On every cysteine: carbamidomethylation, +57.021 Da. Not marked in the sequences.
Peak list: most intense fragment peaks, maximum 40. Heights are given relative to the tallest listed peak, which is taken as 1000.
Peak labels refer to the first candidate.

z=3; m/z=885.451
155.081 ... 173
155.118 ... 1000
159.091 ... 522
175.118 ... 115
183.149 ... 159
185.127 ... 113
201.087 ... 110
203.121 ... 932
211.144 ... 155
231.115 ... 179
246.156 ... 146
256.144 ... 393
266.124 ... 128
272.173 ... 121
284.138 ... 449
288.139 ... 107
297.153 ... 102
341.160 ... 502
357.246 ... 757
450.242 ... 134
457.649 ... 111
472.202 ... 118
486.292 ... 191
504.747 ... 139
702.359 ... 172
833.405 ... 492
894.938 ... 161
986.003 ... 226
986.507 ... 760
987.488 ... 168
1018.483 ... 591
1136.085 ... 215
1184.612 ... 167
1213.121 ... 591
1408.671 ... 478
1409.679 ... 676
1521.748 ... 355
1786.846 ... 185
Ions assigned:
357.246 → y3 +PIK
486.292 → y4 +E
702.359 → y6 +TD
833.405 → y7 +M
1018.483 → y9 +GQ
1408.671 → y13
1521.748 → y14 +L
1786.846 → y17 +AGH
986.003 → y19^2 +AL
231.115 → b2 +VM
288.139 → b3 +G
203.121 → a2
155.081 → int. GP
183.149 → int. PI-CO
185.127 → int. IA
211.144 → int. PI
256.144 → int. PW-CO
266.124 → int. AGH
284.138 → int. PW
341.160 → int. GPW
472.202 → int. MGPW
159.091 → imm W
1409.679 → y13+i
Interpretation: VMGPWIALAGHLGSFVGQMTDEPIK
Chance of being right: 90%
Calculated monoisotopic mass: 2653.3397 Da
Matched intensity: 67%
Bond coverage: 11 of 24
Order not fixed by the main ion series: V1-M2, P4-I6, A7-L8, A9-H11, G13-V16, G17-Q18, T20-D21, P23-K25

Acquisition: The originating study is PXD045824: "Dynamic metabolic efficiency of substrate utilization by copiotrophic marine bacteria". Organisms in this study: Alteromonas macleodii and Ruegeria pomeroyi DSS-3. Conditions of this sample: strain: DSS-3; material: cells; medium: acetate. Digestion enzyme: trypsin. Spectrometer: Orbitrap Fusion.